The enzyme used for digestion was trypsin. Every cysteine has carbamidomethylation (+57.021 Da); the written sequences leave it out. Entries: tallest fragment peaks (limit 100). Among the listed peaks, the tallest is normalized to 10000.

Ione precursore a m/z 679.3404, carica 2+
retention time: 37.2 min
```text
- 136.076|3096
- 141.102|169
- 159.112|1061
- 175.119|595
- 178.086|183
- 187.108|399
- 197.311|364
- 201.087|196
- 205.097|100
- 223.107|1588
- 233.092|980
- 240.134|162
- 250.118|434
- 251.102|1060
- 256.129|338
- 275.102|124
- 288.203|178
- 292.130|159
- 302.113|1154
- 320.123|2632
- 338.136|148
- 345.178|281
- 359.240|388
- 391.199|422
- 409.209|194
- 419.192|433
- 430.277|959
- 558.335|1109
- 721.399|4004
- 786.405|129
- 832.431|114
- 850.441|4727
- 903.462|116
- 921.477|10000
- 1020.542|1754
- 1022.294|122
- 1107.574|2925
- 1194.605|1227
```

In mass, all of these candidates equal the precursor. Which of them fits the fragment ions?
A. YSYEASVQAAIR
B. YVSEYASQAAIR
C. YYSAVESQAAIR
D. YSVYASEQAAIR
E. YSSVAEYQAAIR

E, sequence YSSVAEYQAAIR. How many b and y ions match? 8 for A, 6 for B, 6 for C, 8 for D and 13 for E.

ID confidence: almost certain
Peak labels:
  136.076 immonium Y
  159.112 internal-SV-CO
  175.119 y1
  187.108 internal-SV
  201.087 internal-AE
  223.107 a2
  233.092 b2-H2O
  251.102 b2
  288.203 y2
  292.130 internal-YQ
  320.123 b3-H2O
  338.136 b3
  345.178 internal-SSVA
  359.240 y3
  419.192 b4-H2O
  430.277 y4
  558.335 y5
  721.399 y6
  832.431 y7-H2O
  850.441 y7
  903.462 y8-H2O
  921.477 y8
  1020.542 y9
  1107.574 y10
  1194.605 y11